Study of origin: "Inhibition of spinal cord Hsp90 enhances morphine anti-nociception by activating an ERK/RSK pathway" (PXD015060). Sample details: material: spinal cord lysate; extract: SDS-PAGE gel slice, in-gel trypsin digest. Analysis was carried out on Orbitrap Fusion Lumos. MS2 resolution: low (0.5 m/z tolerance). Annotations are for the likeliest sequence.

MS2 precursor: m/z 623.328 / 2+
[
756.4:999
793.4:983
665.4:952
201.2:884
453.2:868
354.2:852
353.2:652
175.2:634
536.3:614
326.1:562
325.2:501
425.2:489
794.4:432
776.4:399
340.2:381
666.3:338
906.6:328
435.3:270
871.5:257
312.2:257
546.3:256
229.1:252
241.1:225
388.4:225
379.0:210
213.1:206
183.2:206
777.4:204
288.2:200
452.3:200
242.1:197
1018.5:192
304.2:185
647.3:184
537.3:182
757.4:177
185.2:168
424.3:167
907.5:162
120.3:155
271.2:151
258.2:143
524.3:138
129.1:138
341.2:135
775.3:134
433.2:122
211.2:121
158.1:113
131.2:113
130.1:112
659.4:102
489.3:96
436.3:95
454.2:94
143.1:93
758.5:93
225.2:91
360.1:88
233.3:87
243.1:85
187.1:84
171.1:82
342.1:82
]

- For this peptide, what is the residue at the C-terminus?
  That is arginine (R).

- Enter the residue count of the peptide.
  10 amino acid residues.

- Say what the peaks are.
  175.2 y1; 288.2 y2; 536.3 y4; 665.4 y5; 793.4 y6; 906.6 y7; 241.1 b2; 340.2 b3; 453.2 b4; 158.1 y1-NH3; 271.2 y2-NH3; 647.3 y5-H2O; 213.1 a2; 312.2 a3; 425.2 a4; 435.3 y3 or b4-H2O; 454.2 b4 iso1; 537.3 y4 iso1; 666.3 y5 iso1; 794.4 y6 iso1; 907.5 y7 iso1

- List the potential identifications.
  [Ammonia-loss]-QEVLQETFIR
Certainty: 0.99
Other contenders: none in contention

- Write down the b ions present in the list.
  b2, b3 and b4.

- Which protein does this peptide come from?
  DmX-like protein 2 (Dmxl2, Q8BPN8), residues 2617 to 2626.

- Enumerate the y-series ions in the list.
  y1, y2, y4, y5, y6 and y7.